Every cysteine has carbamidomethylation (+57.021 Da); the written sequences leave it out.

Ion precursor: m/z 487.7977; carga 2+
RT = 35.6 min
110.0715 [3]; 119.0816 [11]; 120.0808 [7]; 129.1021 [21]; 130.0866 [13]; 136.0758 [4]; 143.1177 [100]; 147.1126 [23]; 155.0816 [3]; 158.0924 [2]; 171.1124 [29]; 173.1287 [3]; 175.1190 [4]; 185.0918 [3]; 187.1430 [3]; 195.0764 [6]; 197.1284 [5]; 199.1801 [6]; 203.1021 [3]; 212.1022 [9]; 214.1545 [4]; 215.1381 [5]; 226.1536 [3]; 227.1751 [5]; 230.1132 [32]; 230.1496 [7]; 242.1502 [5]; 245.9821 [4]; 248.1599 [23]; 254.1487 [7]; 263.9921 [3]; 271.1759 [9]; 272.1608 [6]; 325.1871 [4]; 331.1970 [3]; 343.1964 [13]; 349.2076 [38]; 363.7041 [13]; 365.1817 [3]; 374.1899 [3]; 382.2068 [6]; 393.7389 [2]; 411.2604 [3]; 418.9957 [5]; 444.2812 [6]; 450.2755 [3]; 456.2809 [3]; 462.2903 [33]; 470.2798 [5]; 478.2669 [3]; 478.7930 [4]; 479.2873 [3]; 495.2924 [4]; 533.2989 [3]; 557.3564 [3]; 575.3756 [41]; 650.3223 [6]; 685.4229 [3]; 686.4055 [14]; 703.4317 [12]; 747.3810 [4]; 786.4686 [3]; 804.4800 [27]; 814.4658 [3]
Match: GLTQILTTK
Assignment confidence: 50%
Next best: GLTQLLTTK - 50%
Precursor neutral mass: 973.581 Da
Interpreted peaks (top candidate):
* 129.10 = y1-18
* 130.09 = y1-17
* 143.12 = a2
* 147.11 = y1
* 171.11 = b2
* 185.09 = internal TT-18
* 187.14 = internal LT-28
* 197.13 = internal LT-18
* 199.18 = internal IL-28
* 203.10 = internal TT
* 212.10 = internal TQ-18
* 214.15 = internal QI-28
* 215.14 = internal LT
* 227.18 = internal IL
* 230.11 = internal TQ
* 230.15 = y2-18
* 242.15 = internal QI
* 248.16 = y2
* 254.15 = b3-18
* 272.16 = b3
* 325.19 = internal LTQ-18
* 331.20 = y3-18
* 343.20 = internal LTQ
* 349.21 = y3
* 382.21 = b4-18
* 393.74 = y7-18^2+
* 444.28 = y4-18
* 456.28 = internal LTQI
* 462.29 = y4
* 478.79 = prec-18^2+
* 479.29 = prec-17^2+
* 495.29 = b5-18
* 575.38 = y5
* 685.42 = y6-18
* 686.41 = y6-17
* 703.43 = y6
* 786.47 = y7-18
* 804.48 = y7

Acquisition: The proteins underwent trypsin digestion. MS instrument: Q Exactive | fragmentation: HCD.